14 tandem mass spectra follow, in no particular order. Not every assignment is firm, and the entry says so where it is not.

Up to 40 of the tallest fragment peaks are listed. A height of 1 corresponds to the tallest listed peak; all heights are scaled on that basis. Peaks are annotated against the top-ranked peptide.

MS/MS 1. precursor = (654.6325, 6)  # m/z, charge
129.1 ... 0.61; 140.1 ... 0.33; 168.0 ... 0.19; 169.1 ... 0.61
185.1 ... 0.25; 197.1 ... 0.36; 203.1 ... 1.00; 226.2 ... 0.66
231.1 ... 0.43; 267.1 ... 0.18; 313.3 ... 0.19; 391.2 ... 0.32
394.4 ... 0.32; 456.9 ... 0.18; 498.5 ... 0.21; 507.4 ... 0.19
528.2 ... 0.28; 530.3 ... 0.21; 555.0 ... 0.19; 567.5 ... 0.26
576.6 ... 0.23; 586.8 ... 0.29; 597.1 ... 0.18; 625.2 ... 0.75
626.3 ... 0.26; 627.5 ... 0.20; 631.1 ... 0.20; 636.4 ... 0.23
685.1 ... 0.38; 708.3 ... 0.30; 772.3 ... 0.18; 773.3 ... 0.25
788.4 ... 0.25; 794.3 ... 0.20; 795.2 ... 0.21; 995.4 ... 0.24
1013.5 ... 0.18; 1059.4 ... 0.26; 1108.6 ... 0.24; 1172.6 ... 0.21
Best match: no peptide assigned
Neutral mass: 3921.751 Da

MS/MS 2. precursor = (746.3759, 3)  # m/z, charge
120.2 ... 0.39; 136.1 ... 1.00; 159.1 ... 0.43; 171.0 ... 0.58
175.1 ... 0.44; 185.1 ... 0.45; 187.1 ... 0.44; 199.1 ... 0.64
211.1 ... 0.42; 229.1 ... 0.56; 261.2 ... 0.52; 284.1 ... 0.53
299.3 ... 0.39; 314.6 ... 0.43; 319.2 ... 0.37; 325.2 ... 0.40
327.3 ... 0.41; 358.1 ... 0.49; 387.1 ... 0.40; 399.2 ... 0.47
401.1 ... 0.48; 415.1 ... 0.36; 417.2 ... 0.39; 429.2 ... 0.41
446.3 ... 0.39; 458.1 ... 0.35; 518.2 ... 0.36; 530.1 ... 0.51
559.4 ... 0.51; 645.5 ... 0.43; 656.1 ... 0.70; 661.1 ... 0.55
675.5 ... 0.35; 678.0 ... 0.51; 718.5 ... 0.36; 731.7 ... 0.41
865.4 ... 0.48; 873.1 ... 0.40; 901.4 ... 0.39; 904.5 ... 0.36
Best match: no confident match
Neutral mass: 2236.106 Da

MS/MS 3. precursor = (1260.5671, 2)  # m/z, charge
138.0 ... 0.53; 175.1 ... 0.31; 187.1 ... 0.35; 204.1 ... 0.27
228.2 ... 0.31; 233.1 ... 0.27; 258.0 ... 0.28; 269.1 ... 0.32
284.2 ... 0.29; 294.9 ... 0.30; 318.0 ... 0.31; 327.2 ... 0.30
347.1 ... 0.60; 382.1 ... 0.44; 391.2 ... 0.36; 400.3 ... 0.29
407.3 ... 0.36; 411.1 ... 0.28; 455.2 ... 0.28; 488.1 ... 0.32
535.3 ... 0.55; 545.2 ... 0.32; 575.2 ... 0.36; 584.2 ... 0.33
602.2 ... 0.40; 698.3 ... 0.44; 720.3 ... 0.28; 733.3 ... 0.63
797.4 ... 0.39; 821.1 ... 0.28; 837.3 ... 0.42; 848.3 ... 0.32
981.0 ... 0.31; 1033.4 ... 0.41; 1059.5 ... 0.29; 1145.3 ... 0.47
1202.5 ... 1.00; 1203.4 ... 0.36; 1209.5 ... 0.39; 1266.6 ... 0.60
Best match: unassigned
Neutral mass: 2519.120 Da

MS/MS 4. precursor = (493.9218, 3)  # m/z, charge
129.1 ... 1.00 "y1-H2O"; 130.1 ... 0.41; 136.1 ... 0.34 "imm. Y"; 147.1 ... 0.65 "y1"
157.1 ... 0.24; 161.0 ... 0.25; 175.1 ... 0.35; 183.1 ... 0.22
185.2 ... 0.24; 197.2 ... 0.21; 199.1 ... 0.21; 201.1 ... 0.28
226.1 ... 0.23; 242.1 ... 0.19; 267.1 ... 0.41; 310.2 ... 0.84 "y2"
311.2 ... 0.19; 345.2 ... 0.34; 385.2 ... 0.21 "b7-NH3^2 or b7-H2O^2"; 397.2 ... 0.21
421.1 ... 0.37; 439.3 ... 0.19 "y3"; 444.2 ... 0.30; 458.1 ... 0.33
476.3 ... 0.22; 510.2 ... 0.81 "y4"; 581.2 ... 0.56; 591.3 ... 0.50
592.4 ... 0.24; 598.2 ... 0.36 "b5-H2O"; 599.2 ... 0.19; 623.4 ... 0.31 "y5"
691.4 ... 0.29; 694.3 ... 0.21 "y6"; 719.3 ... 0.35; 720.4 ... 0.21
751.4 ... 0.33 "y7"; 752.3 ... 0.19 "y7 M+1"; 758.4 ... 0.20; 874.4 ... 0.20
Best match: EM[Oxidation]KPNLGAIAEYK [0.99]
Mods: oxidation on M2 | Error: -0.2 ppm | From protein: Structural maintenance of chromosomes protein 4 (Smc4, Q8CG47) | Neutral mass: 1478.744 Da

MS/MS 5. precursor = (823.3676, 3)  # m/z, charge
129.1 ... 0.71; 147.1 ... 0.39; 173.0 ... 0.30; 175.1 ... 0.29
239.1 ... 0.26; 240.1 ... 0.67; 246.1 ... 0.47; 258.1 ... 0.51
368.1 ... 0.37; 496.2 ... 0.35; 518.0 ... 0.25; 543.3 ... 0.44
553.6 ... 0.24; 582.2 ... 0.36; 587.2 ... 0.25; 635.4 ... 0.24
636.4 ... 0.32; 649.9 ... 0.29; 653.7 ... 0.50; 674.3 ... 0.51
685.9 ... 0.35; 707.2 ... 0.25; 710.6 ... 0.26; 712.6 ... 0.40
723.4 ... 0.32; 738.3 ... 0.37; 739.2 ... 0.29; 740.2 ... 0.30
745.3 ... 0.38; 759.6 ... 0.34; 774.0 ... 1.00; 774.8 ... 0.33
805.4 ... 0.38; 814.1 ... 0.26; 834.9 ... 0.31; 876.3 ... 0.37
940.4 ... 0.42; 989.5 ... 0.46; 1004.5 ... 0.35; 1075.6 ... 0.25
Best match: no confident match
Neutral mass: 2467.081 Da

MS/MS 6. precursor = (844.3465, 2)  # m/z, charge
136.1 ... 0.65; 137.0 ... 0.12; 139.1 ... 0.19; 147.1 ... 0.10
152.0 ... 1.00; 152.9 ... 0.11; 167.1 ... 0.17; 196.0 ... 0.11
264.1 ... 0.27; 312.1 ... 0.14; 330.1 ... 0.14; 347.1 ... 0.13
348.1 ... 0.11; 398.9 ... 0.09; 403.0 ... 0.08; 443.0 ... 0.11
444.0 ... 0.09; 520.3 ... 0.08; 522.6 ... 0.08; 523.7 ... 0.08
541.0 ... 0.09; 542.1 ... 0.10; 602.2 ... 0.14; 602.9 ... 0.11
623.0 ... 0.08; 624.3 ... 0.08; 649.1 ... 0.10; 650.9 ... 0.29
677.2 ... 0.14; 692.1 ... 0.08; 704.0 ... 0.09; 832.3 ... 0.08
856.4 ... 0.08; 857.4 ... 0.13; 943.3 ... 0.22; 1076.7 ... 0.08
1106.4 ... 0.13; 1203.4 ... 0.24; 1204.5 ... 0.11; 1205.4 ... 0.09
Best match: none found
Neutral mass: 1686.678 Da

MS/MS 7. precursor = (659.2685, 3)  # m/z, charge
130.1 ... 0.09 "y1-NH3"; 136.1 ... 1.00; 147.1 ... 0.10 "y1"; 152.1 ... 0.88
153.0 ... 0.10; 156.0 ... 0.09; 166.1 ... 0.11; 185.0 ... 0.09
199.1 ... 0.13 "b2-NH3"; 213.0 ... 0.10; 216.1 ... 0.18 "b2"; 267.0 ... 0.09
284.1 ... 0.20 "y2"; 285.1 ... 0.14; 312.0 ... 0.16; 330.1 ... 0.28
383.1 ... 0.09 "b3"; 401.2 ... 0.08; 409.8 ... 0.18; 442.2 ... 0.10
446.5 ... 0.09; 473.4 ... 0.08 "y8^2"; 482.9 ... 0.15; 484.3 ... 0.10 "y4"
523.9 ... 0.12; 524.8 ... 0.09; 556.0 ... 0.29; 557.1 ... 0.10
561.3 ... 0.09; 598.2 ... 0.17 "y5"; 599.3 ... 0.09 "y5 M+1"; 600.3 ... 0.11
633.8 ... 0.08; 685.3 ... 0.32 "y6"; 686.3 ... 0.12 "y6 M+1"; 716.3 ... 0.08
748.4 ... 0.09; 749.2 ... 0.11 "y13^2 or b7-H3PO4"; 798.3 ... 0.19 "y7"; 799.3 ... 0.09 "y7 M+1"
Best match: TNS[Phospho]PSIS[Phospho]PSM[Oxidation]LSNAEHK [0.40]; else TNS[Phospho]PSISPS[Phospho]M[Oxidation]LSNAEHK [0.35]; else TNSPSIS[Phospho]PS[Phospho]M[Oxidation]LSNAEHK [0.15]
From protein: Ataxin-2 (Atxn2, O70305) | Neutral mass: 1974.784 Da

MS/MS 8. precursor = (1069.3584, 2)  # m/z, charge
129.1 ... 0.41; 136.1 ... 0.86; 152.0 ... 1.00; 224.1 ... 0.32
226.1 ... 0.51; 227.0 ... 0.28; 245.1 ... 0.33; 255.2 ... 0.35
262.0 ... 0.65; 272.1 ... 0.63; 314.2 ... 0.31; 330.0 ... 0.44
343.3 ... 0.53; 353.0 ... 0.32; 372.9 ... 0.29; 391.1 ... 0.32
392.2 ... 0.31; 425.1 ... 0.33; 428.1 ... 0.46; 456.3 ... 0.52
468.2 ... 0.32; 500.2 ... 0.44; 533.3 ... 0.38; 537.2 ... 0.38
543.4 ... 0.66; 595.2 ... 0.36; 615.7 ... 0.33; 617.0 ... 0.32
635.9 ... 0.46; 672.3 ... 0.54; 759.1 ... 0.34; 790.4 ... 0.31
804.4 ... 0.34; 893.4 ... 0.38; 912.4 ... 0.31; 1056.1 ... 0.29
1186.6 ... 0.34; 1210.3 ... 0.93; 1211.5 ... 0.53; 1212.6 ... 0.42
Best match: unknown
Neutral mass: 2136.702 Da

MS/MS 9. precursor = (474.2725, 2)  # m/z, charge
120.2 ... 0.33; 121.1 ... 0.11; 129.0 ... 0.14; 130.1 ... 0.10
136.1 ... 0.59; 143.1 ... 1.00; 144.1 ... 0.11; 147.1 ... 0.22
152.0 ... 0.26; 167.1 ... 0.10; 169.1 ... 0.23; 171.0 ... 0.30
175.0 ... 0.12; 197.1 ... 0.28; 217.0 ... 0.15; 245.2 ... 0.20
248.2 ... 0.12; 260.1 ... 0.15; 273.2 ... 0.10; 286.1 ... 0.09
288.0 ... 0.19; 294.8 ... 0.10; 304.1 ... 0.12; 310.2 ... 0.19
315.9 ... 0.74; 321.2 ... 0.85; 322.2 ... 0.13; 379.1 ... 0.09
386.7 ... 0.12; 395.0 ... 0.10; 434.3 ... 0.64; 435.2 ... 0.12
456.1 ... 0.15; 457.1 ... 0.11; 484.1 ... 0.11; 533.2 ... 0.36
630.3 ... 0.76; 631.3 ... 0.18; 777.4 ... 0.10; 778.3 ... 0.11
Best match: none found
Neutral mass: 946.530 Da

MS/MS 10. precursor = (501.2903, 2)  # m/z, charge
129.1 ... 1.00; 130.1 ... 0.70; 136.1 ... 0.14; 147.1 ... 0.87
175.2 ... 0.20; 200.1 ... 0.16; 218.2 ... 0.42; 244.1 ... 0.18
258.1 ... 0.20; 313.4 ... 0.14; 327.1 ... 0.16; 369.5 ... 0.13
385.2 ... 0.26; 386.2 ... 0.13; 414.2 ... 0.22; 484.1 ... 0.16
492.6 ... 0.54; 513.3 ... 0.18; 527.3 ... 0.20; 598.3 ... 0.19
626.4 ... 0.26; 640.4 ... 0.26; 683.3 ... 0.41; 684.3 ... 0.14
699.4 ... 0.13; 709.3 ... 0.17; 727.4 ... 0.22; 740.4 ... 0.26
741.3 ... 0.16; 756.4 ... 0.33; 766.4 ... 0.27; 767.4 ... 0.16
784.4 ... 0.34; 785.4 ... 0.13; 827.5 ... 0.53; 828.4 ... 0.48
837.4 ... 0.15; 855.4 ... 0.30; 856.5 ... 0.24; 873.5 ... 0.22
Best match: unidentified
Neutral mass: 1000.566 Da

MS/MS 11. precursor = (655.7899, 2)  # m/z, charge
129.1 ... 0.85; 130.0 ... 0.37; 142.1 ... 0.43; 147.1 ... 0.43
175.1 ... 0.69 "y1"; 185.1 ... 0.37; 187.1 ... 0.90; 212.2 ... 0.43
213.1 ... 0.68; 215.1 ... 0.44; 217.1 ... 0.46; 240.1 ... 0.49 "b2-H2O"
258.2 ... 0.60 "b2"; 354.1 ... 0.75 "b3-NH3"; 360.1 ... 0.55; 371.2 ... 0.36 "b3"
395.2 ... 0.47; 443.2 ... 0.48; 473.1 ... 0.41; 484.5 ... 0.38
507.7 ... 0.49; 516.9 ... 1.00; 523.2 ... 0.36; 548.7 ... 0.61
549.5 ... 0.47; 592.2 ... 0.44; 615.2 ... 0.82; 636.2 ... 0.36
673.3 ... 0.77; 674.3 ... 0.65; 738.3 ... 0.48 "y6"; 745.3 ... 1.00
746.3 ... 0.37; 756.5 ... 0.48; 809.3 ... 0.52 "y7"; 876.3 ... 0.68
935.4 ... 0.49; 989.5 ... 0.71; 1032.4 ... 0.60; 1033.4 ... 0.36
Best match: QELMASM[Oxidation]EEAR [0.99]
Mods: oxidation on M7 | Error: +0.8 ppm | From protein: Plectin (Plec, Q9QXS1) | Neutral mass: 1309.565 Da

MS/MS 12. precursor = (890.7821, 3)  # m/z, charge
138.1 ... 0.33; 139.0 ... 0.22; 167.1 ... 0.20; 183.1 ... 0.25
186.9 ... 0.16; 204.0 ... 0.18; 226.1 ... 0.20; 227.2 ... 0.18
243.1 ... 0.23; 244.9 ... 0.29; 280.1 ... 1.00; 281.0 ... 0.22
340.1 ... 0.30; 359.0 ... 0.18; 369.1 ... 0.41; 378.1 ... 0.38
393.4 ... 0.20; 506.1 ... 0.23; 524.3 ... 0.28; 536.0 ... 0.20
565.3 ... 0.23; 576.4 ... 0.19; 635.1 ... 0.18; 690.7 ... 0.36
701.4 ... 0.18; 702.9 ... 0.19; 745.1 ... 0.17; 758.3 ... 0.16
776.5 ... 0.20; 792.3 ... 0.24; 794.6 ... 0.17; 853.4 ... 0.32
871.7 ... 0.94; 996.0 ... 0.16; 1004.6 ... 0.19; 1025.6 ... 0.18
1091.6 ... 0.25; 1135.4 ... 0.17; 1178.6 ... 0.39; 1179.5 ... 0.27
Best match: no confident match
Neutral mass: 2669.324 Da

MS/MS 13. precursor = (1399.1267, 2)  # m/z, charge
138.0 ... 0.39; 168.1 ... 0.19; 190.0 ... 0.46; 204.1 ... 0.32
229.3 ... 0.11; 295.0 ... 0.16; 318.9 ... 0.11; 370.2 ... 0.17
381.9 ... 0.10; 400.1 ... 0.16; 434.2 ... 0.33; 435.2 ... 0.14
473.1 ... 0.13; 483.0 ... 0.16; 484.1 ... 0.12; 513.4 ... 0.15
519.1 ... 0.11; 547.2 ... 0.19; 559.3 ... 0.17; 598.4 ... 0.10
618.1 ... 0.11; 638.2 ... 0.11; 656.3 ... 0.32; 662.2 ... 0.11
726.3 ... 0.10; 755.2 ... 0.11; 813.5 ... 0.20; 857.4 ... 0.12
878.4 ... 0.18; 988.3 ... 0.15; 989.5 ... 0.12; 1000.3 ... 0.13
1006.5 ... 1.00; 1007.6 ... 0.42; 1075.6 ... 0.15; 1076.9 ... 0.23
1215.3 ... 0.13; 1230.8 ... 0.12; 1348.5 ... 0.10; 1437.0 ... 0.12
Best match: not identified
Neutral mass: 2796.239 Da

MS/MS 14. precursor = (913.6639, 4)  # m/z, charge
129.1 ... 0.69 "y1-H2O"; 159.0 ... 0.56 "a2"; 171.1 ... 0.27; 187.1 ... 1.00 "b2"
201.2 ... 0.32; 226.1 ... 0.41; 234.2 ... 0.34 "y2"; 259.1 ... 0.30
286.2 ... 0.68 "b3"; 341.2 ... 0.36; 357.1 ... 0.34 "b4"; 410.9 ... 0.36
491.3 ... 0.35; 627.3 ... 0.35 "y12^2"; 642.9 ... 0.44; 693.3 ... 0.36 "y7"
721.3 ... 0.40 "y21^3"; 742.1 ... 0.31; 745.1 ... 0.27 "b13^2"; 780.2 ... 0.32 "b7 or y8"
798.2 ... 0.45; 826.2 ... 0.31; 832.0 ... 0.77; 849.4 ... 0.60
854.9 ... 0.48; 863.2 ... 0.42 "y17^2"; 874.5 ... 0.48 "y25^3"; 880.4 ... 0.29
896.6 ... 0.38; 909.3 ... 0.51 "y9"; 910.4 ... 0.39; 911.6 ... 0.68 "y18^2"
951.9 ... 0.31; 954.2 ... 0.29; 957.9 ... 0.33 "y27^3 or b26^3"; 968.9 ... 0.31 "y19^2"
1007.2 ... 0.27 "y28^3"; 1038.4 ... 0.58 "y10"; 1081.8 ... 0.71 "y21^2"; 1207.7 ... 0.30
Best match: GEVAEM[Oxidation]FSYEESNPKDPAAVTESKEESTEASASK isolated at M+1 [0.98]
Mods: oxidation on M6 | Neutral mass: 3650.626 Da (M+1 peak)

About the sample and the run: Derived from Mus musculus. Data were collected on Orbitrap Fusion Lumos. Fragment masses are of low resolution, good to about 0.5 m/z.